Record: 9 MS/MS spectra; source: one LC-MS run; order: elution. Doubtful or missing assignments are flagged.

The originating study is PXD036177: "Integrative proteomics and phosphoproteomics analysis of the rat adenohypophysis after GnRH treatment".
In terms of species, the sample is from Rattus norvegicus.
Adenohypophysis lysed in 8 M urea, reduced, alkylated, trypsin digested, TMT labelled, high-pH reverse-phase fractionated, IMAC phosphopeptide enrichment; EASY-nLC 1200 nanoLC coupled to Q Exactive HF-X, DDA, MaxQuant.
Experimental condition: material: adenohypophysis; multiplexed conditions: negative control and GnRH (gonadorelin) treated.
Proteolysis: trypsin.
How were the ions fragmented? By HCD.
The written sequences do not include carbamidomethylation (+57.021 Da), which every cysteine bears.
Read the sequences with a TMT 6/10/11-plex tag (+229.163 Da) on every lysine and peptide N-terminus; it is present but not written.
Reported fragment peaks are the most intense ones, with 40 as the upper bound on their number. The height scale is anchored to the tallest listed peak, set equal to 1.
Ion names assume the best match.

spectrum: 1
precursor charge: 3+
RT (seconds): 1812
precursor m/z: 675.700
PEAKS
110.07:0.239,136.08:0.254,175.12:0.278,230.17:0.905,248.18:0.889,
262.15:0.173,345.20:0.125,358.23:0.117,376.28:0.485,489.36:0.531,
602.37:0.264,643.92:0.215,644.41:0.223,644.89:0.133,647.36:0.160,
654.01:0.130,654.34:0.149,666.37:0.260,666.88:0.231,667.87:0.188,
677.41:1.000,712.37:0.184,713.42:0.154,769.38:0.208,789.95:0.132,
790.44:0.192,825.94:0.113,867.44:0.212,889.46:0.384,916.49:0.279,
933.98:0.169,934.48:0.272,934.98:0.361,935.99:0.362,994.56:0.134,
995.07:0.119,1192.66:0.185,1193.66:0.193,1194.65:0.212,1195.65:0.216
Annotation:
m/z 175.12: y1
m/z 262.15: y2
m/z 916.49: y9
m/z 647.36: b5
m/z 867.44: b7
m/z 136.08: imm. Y
m/z 230.17: whole tag
Matches:
1. GVSSSYGLQPSNSAVVSR with an M+1 precursor (about even)

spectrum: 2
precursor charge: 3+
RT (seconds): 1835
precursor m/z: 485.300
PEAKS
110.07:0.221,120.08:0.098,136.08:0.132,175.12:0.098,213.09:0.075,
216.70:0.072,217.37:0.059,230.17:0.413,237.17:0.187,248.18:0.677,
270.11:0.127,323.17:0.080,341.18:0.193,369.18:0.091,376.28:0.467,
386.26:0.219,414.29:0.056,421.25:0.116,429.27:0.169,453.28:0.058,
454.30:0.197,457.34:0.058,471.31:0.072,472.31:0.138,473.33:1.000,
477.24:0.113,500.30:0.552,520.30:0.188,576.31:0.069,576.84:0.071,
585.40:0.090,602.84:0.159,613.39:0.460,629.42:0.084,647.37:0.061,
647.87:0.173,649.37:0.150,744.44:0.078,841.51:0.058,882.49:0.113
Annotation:
m/z 376.28: y1
m/z 473.33: y2
m/z 237.17: y2^2
m/z 629.42: y4
m/z 744.44: y5
m/z 841.51: y6
m/z 421.25: y6^2
m/z 429.27: b2
m/z 500.30: b3
m/z 613.39: b4
m/z 882.49: b7
m/z 472.31: a3
m/z 585.40: a4
m/z 213.09: internal PN(+0.98)
m/z 270.11: internal PN(+0.98)G
m/z 369.18: internal PN(+0.98)GV
m/z 230.17: whole tag
Matches:
1. AQALPN(+0.98)GVPK (almost certain)
Elemental formula: C60[13C]8H114N14[15N]2O18
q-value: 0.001
Source protein: (E3-independent) E2 ubiquitin-conjugating enzyme (Ube2o, A0A8I6A0W6)

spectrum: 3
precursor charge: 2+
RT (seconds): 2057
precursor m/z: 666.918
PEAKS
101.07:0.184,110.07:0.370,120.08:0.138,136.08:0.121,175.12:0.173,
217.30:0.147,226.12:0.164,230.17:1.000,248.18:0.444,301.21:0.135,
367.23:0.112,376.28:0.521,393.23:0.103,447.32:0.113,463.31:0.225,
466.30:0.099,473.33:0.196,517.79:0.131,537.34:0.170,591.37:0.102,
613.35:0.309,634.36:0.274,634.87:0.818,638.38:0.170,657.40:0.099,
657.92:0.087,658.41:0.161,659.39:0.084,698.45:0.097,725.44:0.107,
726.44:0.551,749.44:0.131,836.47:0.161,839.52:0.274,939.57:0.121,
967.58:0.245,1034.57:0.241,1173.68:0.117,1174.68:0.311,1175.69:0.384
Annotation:
m/z 376.28: y1
m/z 447.32: y2
m/z 301.21: b1
m/z 659.39: b5
m/z 657.40: y4-NH3
m/z 657.92: p-H2O^2
m/z 658.41: p-NH3^2
m/z 230.17: whole tag
Matches:
1. AGSLTNLAK (more likely than not)

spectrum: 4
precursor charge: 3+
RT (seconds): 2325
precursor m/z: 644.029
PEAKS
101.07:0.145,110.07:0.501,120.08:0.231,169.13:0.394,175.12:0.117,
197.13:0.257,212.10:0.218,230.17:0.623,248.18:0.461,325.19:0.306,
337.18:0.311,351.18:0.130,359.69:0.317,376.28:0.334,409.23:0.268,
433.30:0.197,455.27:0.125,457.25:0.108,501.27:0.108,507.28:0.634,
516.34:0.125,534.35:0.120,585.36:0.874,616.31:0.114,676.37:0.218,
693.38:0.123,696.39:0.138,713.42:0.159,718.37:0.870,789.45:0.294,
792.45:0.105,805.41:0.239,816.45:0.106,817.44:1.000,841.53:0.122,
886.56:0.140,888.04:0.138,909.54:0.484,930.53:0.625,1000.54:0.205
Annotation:
m/z 376.28: y1
m/z 433.30: y2
m/z 516.34: y3
m/z 676.37: y4
m/z 1000.54: y7
m/z 507.28: b2
m/z 718.37: b4
m/z 817.44: b5
m/z 930.53: b6
m/z 789.45: a5
m/z 325.19: internal PVQ
m/z 101.07: imm. Q
m/z 230.17: whole tag
Matches:
1. YNPNVLPVQCT(-18.01)GK (more likely than not)

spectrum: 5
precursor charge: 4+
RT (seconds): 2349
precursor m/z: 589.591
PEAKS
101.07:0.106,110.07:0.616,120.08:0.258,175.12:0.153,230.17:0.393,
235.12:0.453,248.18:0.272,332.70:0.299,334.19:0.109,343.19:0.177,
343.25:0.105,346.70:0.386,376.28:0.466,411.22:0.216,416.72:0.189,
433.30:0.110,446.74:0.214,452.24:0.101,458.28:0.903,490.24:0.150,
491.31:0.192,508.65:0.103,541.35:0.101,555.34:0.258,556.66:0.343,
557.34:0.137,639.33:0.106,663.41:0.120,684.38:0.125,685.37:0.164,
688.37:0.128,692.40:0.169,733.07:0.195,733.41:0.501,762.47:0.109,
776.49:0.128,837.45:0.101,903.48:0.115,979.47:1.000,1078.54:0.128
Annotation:
m/z 376.28: y1
m/z 762.47: y9^2
m/z 508.65: y9^3
m/z 556.66: y11^3
m/z 343.25: b1
m/z 688.37: b4
m/z 230.17: whole tag
Matches:
1. LESEGSPETLTNLKK + a sodium ion in place of a proton (+21.982 Da) (site open) (less likely)

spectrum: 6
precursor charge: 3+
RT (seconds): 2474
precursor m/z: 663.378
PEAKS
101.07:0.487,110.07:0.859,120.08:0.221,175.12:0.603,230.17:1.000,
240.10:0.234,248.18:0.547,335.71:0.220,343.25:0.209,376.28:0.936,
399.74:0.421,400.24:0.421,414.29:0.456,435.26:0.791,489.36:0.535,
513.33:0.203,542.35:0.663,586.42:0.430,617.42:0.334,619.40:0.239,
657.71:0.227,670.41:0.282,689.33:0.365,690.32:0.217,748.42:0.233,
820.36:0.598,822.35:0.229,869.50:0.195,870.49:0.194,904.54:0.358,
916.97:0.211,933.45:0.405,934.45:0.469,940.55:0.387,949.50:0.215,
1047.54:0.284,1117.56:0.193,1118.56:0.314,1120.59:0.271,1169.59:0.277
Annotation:
m/z 376.28: y1
m/z 489.36: y2
m/z 617.42: y3
m/z 869.50: y5
m/z 435.26: y5^2
m/z 343.25: b1
m/z 619.40: b3
m/z 904.54: b6
m/z 657.71: p-NH3^3
m/z 101.07: imm. Q
m/z 110.07: imm. H
m/z 230.17: whole tag
Matches:
1. LLYVADTNN(+0.98)HQIK (highly likely)
2. LLYVADTN(+0.98)NHQIK (less likely)
Positional isomers that this scan does not fully resolve.
Elemental formula: C84[13C]8H148N20[15N]2O26
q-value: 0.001
Source protein: NHL repeat containing 2 (Nhlrc2, A0ABK0M4I3)

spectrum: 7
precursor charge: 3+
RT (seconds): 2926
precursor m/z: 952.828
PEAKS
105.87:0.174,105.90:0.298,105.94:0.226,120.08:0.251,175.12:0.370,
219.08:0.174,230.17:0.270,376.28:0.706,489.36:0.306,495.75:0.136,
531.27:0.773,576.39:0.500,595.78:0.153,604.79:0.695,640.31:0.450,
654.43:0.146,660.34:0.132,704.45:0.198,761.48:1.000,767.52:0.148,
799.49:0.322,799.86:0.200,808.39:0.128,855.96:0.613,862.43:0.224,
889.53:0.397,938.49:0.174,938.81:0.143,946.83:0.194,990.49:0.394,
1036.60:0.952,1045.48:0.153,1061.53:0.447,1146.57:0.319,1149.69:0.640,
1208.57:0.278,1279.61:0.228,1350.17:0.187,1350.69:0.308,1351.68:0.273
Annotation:
m/z 175.12: y1
m/z 654.43: y6
m/z 767.52: y7
m/z 855.96: y16^2
m/z 1146.57: b8
m/z 1045.48: b17^2
m/z 946.83: p-H2O^3
m/z 120.08: imm. F
m/z 230.17: whole tag
Matches:
1. TFSHELSDFGLESTTGEIPVVAIR and a sodium ion in place of a proton (+21.982 Da), position not fixed by the fragments (about even)

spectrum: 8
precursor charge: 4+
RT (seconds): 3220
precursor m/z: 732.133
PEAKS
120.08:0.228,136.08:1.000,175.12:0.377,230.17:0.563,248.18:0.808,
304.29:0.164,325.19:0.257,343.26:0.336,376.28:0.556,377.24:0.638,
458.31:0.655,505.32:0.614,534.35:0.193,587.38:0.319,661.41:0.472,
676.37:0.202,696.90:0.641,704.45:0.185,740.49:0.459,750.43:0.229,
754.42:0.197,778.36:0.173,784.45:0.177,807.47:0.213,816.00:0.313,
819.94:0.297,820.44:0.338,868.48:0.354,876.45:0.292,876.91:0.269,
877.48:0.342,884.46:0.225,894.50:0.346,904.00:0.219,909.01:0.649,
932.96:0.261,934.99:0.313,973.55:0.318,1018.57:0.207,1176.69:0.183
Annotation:
m/z 376.28: y1
m/z 505.32: y2
m/z 661.41: y4
m/z 877.48: y6
m/z 754.42: y12^2
m/z 819.94: y13^2
m/z 884.46: y14^2
m/z 934.99: y15^2
m/z 343.26: b1
m/z 587.38: b3
m/z 807.47: b5
m/z 894.50: b6
m/z 120.08: imm. F
m/z 136.08: imm. Y
m/z 230.17: whole tag
m/z 820.44: y13^2 M+1
Matches:
1. IPFYGSYTEMDPVIIASEGVEK with a sodium ion in place of a proton (+21.982 Da) (unlocalised) (highly likely)
Source protein: Signal recognition particle subunit SRP54 (Srp54, Q6AYB5)

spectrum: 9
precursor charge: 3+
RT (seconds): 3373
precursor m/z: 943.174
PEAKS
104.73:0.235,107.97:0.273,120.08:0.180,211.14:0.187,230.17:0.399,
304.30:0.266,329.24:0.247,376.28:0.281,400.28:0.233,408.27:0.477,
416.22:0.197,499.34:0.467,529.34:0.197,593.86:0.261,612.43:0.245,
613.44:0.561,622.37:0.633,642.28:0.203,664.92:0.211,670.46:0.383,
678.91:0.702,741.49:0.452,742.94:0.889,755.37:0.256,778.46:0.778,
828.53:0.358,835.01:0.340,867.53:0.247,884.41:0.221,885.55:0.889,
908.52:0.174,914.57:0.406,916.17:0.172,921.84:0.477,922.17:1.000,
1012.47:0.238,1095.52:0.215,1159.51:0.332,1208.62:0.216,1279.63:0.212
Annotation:
m/z 416.22: y4
m/z 642.28: y6
m/z 755.37: y7
m/z 884.41: y8
m/z 1012.47: y9
m/z 1159.51: y10
m/z 408.27: b3^2
m/z 529.34: b5^2
m/z 593.86: b6^2
m/z 622.37: b7^2
m/z 678.91: b8^2
m/z 742.94: b9^2
m/z 778.46: b10^2
m/z 835.01: b11^2
m/z 908.52: b12^2
m/z 1095.52: y10-CH4SO
m/z 1279.63: y12-CH4SO
m/z 921.84: p-CH4SO^3
m/z 230.17: whole tag
m/z 922.17: p-CH4SO^3 M+1
Matches:
1. LKDLEEGIQALM(+15.99)QELED(-18.01)GSPR (about even)
2. LKDLEEGIQALM(+15.99)QELE(-18.01)DGSPR (less likely)
Positional isomers that this scan does not fully resolve.
Source protein: Somatotropin (Gh1, P01244)